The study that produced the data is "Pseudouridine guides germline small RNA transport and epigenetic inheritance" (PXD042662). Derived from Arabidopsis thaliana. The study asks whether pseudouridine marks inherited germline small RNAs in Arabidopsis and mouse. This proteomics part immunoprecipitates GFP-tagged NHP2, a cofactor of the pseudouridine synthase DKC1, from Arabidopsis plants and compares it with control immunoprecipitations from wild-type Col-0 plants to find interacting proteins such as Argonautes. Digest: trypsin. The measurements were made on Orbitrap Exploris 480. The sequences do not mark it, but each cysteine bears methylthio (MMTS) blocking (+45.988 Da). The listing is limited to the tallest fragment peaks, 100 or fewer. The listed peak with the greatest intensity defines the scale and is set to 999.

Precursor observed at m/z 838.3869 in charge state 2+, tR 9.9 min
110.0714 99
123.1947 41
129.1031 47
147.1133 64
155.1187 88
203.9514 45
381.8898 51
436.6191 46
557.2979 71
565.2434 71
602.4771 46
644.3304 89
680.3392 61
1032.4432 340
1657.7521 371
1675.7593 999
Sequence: [+26.0157]-KSDSLSPGPTDSDTDK
Chance of being right: 35%
Could also be: none of these - 65%
Precursor neutral mass: 1674.759 Da
Assignments: 129.1031 (y(1)-18), 147.1133 (y(1)), 155.1187 (b(1)), 557.2979 (b(5)), 565.2434 (y(5)), 644.3304 (b(6)), 1032.4432 (y(10))